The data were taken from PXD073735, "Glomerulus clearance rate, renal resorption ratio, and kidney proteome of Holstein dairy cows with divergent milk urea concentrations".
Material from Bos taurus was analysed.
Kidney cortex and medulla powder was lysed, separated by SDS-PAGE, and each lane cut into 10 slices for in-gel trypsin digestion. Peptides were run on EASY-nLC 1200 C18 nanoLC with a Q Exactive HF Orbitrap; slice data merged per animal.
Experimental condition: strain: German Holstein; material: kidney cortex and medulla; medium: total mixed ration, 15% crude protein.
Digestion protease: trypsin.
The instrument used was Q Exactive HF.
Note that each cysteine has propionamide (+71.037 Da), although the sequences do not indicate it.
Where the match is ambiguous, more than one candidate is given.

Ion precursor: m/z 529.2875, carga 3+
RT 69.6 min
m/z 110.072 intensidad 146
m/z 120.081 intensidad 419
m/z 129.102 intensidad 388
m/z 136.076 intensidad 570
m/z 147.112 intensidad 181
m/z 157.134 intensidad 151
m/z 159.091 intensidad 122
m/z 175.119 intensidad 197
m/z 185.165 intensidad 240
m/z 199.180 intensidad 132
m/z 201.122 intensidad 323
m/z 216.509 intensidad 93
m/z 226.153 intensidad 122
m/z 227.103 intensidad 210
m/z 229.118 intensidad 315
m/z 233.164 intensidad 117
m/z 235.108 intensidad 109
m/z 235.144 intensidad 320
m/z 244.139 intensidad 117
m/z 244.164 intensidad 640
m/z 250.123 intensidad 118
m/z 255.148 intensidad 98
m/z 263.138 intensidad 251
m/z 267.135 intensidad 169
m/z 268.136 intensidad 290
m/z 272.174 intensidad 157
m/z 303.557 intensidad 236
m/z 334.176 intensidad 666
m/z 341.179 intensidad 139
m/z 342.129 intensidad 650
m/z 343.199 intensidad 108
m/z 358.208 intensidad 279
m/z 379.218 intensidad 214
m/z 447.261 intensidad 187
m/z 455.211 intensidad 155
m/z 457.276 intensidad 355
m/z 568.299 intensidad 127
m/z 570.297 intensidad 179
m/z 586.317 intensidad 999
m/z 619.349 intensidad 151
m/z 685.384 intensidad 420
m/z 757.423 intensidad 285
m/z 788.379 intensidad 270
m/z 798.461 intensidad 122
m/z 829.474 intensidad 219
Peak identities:
129.102  y1-18
136.076  immonium Y
147.112  y1
201.122  int(DL-28)
226.153  y2-18
227.103  int(PE)
229.118  int(DL)
235.108  int(YA)
235.144  a2
244.164  y2
263.138  b2
334.176  b3
341.179  y3-17
342.129  int(PED)
343.199  y6^2+
358.208  y3
447.261  b4
455.211  int(LPED)
457.276  y4
570.297  y10^2+
586.317  y5
685.384  y6
788.379  b7
798.461  y7
Putative IDs:
  VYALPEDLVEVNPK (prob. 0.99)
Molecular formula: C73H116N16O23
Theoretical neutral mass: 1584.8399 Da
Precursor mass error: +0.5 ppm
Share of listed intensity explained: 68%
Bond coverage: 10 of 13
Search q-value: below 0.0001
Protein: Lymphocyte cytosolic protein 1 (LCP1, A0A3Q1LSN0)
Observed mass: 1584.841 Da
Residues the ladder does not order: V1-Y2, P5-D7